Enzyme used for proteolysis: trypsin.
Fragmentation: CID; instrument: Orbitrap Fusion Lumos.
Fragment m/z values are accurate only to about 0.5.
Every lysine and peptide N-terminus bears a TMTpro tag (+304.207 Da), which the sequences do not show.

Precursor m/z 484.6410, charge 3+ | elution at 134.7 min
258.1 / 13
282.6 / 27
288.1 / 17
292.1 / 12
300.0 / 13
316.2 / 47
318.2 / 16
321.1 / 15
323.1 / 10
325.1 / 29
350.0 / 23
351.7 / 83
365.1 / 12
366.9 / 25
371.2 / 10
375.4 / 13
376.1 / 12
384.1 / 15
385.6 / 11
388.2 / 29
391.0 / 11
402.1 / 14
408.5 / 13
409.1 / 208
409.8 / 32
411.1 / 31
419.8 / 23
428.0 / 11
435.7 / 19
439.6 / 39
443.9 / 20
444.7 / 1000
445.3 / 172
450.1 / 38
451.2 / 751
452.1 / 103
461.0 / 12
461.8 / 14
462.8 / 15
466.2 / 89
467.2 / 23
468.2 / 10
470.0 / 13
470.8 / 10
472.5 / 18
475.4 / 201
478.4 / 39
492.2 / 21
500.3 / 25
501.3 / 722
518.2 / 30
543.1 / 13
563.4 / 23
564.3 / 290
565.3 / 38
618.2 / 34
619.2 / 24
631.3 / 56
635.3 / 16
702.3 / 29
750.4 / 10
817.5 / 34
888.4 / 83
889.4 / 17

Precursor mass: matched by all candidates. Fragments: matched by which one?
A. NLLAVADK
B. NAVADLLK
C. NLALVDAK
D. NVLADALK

Option D. b and y ions with a match: 2 for A, 4 for B, 2 for C and 14 for D.

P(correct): 99%
Peak labels: 282.6 (y(2)++) | 351.7 (b(4)++) | 409.1 (b(5)++) | 411.1 (y(5)++) | 444.7 (b(6)++) | 451.2 (y(1)) | 452.1 (y(1) iso1) | 492.2 (b(7)-H2O++) | 501.3 (b(7)++) | 518.2 (b(2)) | 564.3 (y(2)) | 565.3 (y(2) iso1) | 631.3 (b(3)) | 702.3 (b(4)) | 817.5 (b(5)) | 888.4 (b(6)) | 889.4 (b(6) iso1)